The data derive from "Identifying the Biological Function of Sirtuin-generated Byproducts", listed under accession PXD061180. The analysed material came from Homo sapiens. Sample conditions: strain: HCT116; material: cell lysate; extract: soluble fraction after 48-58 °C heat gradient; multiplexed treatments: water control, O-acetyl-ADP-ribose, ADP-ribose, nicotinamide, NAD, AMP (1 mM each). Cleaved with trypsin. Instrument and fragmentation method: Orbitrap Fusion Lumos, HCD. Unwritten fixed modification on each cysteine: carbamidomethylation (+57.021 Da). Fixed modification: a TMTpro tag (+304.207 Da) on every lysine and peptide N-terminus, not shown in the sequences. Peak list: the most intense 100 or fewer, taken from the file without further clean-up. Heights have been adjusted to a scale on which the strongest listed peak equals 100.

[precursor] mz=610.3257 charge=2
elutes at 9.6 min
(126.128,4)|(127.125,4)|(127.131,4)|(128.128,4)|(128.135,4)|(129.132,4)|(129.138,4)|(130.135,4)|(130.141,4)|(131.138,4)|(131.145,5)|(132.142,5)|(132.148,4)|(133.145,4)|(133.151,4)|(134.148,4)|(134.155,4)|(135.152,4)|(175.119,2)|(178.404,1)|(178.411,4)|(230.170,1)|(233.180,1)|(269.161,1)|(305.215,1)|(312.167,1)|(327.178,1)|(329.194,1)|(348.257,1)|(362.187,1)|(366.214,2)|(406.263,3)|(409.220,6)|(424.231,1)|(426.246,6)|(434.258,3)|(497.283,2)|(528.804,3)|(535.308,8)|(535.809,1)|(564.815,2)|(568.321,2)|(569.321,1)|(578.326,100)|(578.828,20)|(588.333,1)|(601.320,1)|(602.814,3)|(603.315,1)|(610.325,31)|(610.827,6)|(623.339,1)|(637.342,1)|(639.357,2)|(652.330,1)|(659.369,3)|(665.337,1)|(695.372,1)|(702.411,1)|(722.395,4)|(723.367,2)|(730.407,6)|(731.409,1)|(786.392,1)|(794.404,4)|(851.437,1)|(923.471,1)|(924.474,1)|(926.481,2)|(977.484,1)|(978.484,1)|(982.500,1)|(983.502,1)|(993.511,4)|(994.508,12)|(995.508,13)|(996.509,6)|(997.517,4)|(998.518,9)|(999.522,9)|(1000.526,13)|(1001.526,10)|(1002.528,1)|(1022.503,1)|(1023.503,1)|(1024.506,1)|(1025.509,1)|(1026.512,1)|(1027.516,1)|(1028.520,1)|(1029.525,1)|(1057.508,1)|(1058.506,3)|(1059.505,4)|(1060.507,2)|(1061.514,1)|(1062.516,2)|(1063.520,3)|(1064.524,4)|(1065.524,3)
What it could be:
- EM(+15.99)AAAPPGR, probable
Molecular formula: C45[13C]7H87N13[15N]2O16S
Backbone bonds with an ion: 7 of 8
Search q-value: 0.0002
Protein match: NOP protein chaperone 1 (NOPCHAP1, Q8N5I9)
Protein positions: 89-97
Precursor neutral mass: 1218.637 Da
Order taken from the database: P7-G8
Matched peaks: 126.13 = tag reporter, 127.13 = tag reporter, 127.13 = tag reporter, 128.13 = tag reporter, 128.14 = tag reporter, 129.13 = tag reporter, 129.14 = tag reporter, 130.14 = tag reporter, 130.14 = tag reporter, 131.14 = tag reporter, 131.15 = tag reporter, 132.14 = tag reporter, 132.15 = tag reporter, 133.15 = tag reporter, 133.15 = tag reporter, 134.15 = tag reporter, 134.16 = tag reporter, 135.15 = tag reporter, 175.12 = y1, 305.22 = cleaved tag, 312.17 = y3-NH3, 329.19 = y3, 406.26 = a1, 409.22 = y4-NH3, 426.25 = y4, 434.26 = b1, 497.28 = y5, 568.32 = y6, 578.33 = parent-CH4SO++, 578.83 = parent-CH4SO++ isotope, 588.33 = b3-CH4SO, 601.32 = parent-H2O++, 610.33 = parent++, 610.83 = parent++ isotope, 639.36 = y7, 652.33 = b3, 659.37 = b4-CH4SO, 695.37 = a4, 722.40 = y8-CH4SO, 723.37 = b4, 730.41 = b5-CH4SO, 731.41 = b5-CH4SO isotope, 786.39 = y8, 794.40 = b5